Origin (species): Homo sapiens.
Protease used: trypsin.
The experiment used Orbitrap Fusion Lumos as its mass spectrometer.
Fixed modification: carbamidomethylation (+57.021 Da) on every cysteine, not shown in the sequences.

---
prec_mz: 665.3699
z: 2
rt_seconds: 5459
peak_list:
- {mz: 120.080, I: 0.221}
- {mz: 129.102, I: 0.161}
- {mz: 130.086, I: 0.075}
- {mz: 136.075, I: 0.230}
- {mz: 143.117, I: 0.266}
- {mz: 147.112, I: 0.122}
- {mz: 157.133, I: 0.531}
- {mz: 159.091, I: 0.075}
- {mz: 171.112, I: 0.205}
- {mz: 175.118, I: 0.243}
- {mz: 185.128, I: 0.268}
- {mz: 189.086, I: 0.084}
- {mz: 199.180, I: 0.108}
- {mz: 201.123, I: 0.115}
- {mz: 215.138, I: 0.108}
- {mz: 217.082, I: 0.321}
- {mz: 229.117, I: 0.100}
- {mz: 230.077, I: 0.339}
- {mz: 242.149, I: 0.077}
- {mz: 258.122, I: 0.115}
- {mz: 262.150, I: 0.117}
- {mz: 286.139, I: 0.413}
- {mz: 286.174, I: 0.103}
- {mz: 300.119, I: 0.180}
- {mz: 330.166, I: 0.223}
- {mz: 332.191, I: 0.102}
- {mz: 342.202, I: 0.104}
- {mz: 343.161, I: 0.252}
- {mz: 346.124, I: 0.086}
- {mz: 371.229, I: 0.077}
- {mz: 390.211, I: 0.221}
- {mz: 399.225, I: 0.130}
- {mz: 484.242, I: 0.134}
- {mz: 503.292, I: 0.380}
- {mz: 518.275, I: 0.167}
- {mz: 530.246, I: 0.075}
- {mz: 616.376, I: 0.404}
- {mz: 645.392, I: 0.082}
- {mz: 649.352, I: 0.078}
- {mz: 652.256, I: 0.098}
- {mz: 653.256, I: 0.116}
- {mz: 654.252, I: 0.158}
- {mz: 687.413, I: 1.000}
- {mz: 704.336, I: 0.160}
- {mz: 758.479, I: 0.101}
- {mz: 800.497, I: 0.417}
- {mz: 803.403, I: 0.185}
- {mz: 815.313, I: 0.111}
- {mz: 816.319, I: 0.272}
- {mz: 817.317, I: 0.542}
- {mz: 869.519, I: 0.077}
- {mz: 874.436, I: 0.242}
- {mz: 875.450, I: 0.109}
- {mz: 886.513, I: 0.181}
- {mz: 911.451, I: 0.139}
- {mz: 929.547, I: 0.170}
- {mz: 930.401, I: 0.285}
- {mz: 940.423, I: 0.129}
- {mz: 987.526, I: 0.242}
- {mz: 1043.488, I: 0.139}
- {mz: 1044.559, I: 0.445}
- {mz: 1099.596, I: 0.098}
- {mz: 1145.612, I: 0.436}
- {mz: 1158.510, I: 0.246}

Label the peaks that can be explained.
y1 (175.118) | y2 (262.150) | y3 (390.211) | y4 (503.292) | y5 (616.376) | y6 (687.413) | y7 (800.497) | y8 (929.547) | y9 (1044.559) | y10 (1145.612) | b2 (185.128) | b3 (286.174) | b5 (530.246) | a2 (157.133) | int(LTS(+27.99)) (330.166) | int(TS(+27.99)E) (346.124)

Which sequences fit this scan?
ALTS(+27.99)EIALLQSR
Certainty: fairly high

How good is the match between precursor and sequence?
m/z (calc) = 665.3723; error = -3.6 ppm.

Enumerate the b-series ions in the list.
b2, b3 and b5.

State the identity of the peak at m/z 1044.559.
The ion y9 accounts for m/z 1044.559: the last 9 residues (SEIALLQSR), charge 1+.